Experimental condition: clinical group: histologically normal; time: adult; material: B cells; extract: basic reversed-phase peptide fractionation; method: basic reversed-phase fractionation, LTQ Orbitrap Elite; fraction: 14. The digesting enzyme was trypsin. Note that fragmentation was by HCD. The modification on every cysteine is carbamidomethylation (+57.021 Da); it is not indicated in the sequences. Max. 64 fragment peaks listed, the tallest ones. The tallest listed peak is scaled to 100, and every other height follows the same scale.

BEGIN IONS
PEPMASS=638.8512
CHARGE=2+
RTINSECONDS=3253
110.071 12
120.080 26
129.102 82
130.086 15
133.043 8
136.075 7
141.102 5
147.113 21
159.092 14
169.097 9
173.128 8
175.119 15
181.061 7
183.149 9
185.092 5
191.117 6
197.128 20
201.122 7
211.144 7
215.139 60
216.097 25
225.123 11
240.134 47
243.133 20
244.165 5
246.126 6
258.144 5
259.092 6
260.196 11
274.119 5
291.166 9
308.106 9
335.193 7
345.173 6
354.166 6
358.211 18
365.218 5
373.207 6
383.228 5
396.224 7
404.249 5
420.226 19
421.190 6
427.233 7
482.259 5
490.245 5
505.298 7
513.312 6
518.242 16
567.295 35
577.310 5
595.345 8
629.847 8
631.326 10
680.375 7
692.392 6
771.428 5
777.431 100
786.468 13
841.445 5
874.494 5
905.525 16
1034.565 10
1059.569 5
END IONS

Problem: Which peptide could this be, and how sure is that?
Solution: ELEKPIFCLK
Conf.: 99%
Could also be: none

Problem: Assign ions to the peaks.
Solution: 120.080 (imm. F), 129.102 (y(1)-H2O), 130.086 (y(1)-NH3), 133.043 (imm. C(cam)), 147.113 (y(1)), 183.149 (internal-PI-CO), 211.144 (internal-PI), 215.139 (a(2)), 225.123 (b(2)-H2O), 240.134 (internal-EK-H2O), 243.133 (b(2)), 246.126 (internal-CL-CO), 258.144 (internal-EK), 260.196 (y(2)), 274.119 (internal-CL), 308.106 (internal-FC), 354.166 (b(3)-H2O), 358.211 (internal-PIF), 420.226 (y(3)), 421.190 (internal-IFC), 482.259 (b(4)-H2O), 518.242 (internal-PIFC), 567.295 (y(4)), 629.847 (parent-H2O++), 631.326 (internal-PIFCL), 680.375 (y(5)), 692.392 (b(6)-H2O), 777.431 (y(6)), 905.525 (y(7)), 1034.565 (y(8))

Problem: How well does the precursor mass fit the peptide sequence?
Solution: Referenced to the computed m/z of 638.8521, the error is -1.4 ppm.

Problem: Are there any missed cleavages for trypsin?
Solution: There are none.

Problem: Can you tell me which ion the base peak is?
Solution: The ion y(6) accounts for m/z 777.431: the last 6 residues (PIFCLK), charge 1+.